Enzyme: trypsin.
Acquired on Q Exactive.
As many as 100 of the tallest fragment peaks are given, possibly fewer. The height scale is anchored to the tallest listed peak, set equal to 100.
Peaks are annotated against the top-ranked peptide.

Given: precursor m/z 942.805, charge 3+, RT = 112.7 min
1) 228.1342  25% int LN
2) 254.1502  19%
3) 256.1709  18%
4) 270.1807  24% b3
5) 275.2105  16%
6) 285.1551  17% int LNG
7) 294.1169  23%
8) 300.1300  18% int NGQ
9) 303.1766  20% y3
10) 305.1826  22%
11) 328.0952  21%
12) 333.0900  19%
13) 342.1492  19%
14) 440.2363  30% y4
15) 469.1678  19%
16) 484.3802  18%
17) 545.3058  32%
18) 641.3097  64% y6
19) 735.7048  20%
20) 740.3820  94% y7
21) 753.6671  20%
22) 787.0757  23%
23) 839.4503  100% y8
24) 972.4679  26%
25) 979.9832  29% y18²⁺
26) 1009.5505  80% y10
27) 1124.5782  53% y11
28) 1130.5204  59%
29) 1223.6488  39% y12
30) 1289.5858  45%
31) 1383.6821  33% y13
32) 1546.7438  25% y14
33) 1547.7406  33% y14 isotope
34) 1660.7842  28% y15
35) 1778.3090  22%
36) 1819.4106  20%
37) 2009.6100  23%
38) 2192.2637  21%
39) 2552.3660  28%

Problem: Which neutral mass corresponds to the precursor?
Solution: The m/z less the proton mass (1.00728), all multiplied by 3, is 2825.393 Da.

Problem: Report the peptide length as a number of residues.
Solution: 27 residues in total.

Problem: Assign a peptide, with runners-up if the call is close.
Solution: GVLNGQDAIQAVNYC(+57.02)VDGIVVSNHGAR
Est. probability: 99%
Alternatives: -

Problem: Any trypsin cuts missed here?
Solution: No site was missed.

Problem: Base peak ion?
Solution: m/z 839.4503 is labelled y8, which refers to the last 8 residues (VVSNHGAR), charge 1+.

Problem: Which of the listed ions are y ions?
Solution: y3, y4, y6, y7, y8, y10, y11, y12, y13, y14, y15 and y18.

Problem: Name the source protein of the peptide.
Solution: (S)-2-hydroxy-acid oxidase (hao1, A0A8C4EIC0), residues 240 to 266.